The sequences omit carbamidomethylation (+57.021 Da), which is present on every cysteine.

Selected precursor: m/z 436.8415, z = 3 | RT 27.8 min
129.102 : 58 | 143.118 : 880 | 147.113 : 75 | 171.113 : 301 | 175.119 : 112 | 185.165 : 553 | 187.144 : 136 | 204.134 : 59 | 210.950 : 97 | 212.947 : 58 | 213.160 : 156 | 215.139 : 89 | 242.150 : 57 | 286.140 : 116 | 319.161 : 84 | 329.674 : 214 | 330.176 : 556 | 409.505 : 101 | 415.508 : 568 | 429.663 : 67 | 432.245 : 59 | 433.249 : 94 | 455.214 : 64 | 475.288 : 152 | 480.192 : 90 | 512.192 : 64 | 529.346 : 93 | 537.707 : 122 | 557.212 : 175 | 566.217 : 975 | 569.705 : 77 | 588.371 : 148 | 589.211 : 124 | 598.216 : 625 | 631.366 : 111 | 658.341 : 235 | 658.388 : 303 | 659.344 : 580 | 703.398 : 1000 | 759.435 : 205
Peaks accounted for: -
Best match: unknown

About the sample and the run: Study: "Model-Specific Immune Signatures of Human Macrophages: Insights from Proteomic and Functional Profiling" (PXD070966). Organism(s): Homo sapiens. Recorded for this sample: material: PBMC-derived macrophages; treatment: untreated; time: 48 h; medium: RPMI-1640 with 5% human serum and M-CSF. The proteins were cleaved with trypsin. Spectra were recorded on Orbitrap Exploris 480 using HCD fragmentation.